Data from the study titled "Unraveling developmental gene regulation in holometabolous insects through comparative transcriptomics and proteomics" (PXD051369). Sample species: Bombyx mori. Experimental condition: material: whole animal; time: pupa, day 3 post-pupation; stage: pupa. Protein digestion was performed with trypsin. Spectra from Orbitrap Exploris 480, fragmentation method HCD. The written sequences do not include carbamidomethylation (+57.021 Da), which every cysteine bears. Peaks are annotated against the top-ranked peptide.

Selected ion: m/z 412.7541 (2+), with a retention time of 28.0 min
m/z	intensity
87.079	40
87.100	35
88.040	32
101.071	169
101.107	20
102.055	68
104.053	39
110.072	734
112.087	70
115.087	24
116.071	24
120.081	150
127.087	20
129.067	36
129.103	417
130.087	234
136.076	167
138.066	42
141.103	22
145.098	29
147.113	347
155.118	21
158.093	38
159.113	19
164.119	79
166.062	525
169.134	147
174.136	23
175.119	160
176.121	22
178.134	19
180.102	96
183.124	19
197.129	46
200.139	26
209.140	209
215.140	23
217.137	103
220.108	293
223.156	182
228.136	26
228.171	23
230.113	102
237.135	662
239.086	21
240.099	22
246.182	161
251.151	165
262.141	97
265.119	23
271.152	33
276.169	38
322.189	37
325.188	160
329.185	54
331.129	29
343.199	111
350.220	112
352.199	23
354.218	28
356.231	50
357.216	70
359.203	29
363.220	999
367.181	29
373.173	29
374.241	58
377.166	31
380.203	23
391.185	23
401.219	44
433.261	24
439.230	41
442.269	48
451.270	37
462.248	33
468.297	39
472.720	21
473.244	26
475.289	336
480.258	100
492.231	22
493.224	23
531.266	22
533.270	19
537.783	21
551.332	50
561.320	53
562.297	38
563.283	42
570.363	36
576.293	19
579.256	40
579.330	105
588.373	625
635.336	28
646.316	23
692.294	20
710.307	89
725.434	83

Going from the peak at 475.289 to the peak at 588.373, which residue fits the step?
For a gap of 113.084, the match is leucine or isoleucine (L/I), with residue mass 113.084.

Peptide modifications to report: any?
No, none.

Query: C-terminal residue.
Lysine, written K.

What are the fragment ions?
y1 at 147.11; y2 at 246.18; y3 at 374.24; y4 at 475.29; y5 at 588.37; y6 at 725.43; y6++ at 363.22; b2 at 237.14; b3 at 350.22; b4 at 451.27; b5 at 579.33; y1-H2O at 129.10; y1-NH3 at 130.09; y2-H2O at 228.17; y3-H2O at 356.23; y3-NH3 at 357.22; y5-H2O at 570.36; y6-H2O++ at 354.22; b4-H2O at 433.26; b5-H2O at 561.32; b5-NH3 at 562.30; a2 at 209.14; a5 at 551.33; internal-IT-H2O at 197.13; internal-QV-CO at 200.14; internal-IT at 215.14; internal-HI-CO at 223.16; internal-QV at 228.14; internal-TQ at 230.11; internal-HI at 251.15; internal-ITQ-H2O at 325.19; internal-TQV at 329.19; internal-ITQ at 343.20; internal-HIT at 352.20; internal-ITQV at 442.27; internal-HITQ at 480.26; imm. Q at 101.07; imm. K at 101.11; imm. H at 110.07

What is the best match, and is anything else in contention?
VHITQVK (confidence 0.99)